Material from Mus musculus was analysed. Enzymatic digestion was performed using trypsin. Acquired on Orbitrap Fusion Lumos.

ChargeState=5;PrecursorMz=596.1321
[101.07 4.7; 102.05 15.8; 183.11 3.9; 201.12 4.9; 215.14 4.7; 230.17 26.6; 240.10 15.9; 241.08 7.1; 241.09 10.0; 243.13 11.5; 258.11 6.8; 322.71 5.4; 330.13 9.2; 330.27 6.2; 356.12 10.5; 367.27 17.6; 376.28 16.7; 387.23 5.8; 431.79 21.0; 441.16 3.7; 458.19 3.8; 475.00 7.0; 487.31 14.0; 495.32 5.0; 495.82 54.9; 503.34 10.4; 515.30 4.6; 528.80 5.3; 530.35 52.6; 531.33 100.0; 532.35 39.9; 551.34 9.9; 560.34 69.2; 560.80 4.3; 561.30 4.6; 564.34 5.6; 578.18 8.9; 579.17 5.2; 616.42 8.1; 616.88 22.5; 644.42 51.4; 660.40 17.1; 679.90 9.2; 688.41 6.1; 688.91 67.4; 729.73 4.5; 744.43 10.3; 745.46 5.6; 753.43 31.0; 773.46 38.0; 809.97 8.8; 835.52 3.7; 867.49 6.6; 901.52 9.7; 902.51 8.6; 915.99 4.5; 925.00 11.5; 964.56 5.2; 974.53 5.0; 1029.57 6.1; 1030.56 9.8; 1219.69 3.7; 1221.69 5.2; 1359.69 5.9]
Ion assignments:
y1 +K[TMT6plex] 376.28
y2++ +K[TMT6plex] 367.27
y3++ +E 431.79
y4++ +Q 495.82
y5++ +E 560.34
y6++ +L 616.88
y7++ +S 660.40
y8++ +G 688.91
y9++ +E 753.43
y10++ +L 809.97
y11++ +D 867.49
y12++ +D 925.00
y13++ +V 974.53
b2 +[TMT6plex]-TK[Lactyl] 531.33
b3 +L 644.42
b3++ 322.71
b4 +E 773.46
b4++ 387.23
b5 +Q 901.52
b6 +Q 1029.57
b6++ 515.30
y4-NH3++ 487.31
y5-H2O++ 551.34
y8-H2O++ 679.90
y9-H2O++ 744.43
y12-H2O++ 915.99
a2 503.34
a3 616.42
a4 745.46
internal-SL-H2O 183.11
internal-SL 201.12
internal-LE-CO 215.14
internal-EQ-H2O 240.10
internal-LE 243.13
internal-EQ 258.11
internal-VDD 330.13
internal-QVDD 458.19
Imm-Q 101.07
Imm-E 102.05
intact tag 230.17
Proposed sequence: [TMT6plex]-TK[Lactyl]LEQQVDDLEGSLEQEK[TMT6plex]K[TMT6plex]
How sure: medium, 75%
Neutral mass: 2975.624 Da